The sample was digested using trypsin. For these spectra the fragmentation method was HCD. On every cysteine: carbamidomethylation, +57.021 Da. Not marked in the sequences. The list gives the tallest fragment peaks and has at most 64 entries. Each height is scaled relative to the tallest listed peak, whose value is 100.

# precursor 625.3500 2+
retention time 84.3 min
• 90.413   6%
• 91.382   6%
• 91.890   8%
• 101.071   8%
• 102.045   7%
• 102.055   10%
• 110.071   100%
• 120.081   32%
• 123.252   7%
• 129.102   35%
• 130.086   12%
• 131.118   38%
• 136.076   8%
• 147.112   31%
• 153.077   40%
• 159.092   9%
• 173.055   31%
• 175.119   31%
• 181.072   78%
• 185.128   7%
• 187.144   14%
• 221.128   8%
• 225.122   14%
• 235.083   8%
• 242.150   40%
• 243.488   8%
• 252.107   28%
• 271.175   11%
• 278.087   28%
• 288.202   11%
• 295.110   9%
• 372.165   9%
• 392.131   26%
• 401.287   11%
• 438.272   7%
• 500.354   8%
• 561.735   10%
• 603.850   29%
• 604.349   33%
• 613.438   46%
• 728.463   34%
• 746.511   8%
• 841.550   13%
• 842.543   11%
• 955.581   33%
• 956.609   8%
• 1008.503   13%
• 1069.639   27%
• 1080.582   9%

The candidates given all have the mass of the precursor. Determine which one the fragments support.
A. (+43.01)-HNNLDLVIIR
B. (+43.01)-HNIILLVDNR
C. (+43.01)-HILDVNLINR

A, peptide (+43.01)-HNNLDLVIIR. Count the b and y ions that match: 11 for A, 5 for B and 3 for C.

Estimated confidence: highly likely, 90%
Assignments:
110.071	imm. H
181.072	b1
613.438	y5
153.077	a1
728.463	y6
955.581	y8
175.119	y1
278.087	b2-NH3
1069.639	y9
392.131	b3-NH3
841.550	y7
288.202	y2
271.175	y2-NH3
401.287	y3
295.110	b2
500.354	y4